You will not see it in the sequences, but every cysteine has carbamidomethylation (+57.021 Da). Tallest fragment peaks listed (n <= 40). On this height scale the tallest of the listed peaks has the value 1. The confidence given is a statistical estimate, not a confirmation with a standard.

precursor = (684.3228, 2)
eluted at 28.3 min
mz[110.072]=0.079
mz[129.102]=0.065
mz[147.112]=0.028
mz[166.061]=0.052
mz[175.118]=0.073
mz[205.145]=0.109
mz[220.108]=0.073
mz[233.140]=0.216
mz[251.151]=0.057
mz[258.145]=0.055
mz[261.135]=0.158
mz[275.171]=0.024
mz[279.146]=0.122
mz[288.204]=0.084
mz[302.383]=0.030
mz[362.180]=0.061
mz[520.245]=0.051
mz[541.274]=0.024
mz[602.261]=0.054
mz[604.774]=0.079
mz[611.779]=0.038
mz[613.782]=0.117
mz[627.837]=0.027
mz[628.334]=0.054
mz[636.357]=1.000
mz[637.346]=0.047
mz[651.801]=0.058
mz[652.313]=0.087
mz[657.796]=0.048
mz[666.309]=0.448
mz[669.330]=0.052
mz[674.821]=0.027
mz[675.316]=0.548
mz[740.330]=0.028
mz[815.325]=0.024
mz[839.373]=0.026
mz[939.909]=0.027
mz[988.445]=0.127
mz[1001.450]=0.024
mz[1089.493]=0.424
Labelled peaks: 675.316 [p-H2O++]; 1089.493 [y9]; 261.135 [b2-H2O]; 988.445 [y8]; 279.146 [b2]; 613.782 [y10++]; 652.313 [y5-NH3]; 604.774 [y10-H2O++]; 110.072 [imm(H)]; 129.102 [y1-H2O]; 362.180 [b3-H2O]; 251.151 [a2]; 258.145 [y2-NH3]; 602.261 [b10-H2O++]; 669.330 [y5]; 147.112 [y1]; 275.171 [y2]; 541.274 [y4]
Interpretation: (ac)-VHTGFDQHEQK, near certain, 99%
Mass error: +3.3 ppm
Matched intensity: 46%
Cleavages seen: 7 of 10
From protein: Serine/threonine-protein kinase PAK 4 (PAK4, O96013)
Protein's organism: Homo sapiens
Neutral mass: 1366.631 Da

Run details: Sample species: Homo sapiens. Recorded for this sample: material: cultured breast cancer cells. Enzymatic digestion was performed using trypsin. Note that fragmentation was by HCD.